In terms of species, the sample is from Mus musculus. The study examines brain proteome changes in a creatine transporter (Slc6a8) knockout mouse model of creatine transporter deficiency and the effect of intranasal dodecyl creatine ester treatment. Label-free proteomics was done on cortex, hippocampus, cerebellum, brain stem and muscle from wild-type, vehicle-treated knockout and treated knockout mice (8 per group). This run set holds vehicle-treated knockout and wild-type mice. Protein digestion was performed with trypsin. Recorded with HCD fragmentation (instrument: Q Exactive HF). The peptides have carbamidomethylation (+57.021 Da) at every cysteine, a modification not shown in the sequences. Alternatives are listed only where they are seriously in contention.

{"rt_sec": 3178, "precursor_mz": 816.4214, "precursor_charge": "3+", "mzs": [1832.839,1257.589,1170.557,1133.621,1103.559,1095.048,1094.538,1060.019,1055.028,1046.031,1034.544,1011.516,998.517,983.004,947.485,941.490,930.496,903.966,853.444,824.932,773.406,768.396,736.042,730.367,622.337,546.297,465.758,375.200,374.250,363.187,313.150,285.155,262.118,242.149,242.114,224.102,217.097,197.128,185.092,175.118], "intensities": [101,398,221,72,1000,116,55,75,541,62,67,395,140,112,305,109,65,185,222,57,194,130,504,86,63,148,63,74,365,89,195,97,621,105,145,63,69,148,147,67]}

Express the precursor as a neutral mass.
With 1.00728 as the proton mass, (m/z − 1.00728) × 3 = 2446.242 Da.

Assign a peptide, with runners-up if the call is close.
{"AAVPSGASTGIYEALELRDGDKAR": "secure"}

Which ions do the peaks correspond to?
mz,ion
175.118,y1 +R
374.250,y3 +KA
546.297,y5 +GD
465.758,y8++ +LRD
622.337,y11++ +ALE
768.396,y13++ +YE
824.932,y14++ +I
853.444,y15++ +G
903.966,y16++ +T
947.485,y17++ +S
983.004,y18++ +A
1011.516,y19++ +G
1055.028,y20++ +S
1103.559,y21++ +P
736.042,y21+++
242.149,b3 +AAV
1046.031,y20-H2O++
1095.048,y21-NH3++
185.092,internal PS
197.128,internal VP
224.102,internal PSG-H2O
242.114,internal PSG
313.150,internal PSGA